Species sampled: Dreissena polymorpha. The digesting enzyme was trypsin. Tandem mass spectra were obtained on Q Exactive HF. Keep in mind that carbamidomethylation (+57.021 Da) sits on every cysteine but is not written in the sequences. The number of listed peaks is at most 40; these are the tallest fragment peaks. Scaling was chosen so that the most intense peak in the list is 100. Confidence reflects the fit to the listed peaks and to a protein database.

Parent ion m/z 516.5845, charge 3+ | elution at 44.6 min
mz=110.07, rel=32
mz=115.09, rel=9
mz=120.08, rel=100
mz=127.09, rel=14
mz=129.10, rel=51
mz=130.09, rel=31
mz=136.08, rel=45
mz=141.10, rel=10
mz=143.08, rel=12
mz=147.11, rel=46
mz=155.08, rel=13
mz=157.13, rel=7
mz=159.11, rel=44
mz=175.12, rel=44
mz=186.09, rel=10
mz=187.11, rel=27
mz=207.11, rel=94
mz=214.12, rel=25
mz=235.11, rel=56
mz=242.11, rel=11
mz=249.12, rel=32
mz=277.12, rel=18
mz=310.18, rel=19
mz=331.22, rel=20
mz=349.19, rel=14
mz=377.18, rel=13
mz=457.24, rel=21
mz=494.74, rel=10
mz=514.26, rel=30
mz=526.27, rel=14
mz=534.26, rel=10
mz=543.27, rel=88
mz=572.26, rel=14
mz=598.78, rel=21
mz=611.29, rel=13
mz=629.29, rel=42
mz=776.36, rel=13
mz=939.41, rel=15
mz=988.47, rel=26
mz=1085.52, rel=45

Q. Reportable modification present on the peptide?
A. Yes: deamidation on N10.

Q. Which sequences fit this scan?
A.
* VSFEPGSSKN[Deamidated]GFYK | 99%

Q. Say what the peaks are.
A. Imm-F = 120.08, int PG-CO = 127.09, y1-H2O = 129.10, y1-NH3 = 130.09, Imm-Y = 136.08, y1 = 147.11, int PG = 155.08, a2 = 159.11, b2 = 187.11, int SF-CO = 207.11, int SF = 235.11, int PGS = 242.11, y4-NH3 2+ = 249.12, int FE = 277.12, y2 = 310.18, int PGSSK = 457.24, y9 2+ = 494.74, y4 = 514.26, y10-H2O 2+ = 534.26, y10 2+ = 543.27, int PGSSKN[Deamidated] = 572.26, y11-H2O 2+ = 598.78, y5 = 629.29, y9 = 988.47, y10 = 1085.52

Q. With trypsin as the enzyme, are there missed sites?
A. The missed-cleavage count is 1, with no cut after K9.

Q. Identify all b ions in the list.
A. b2.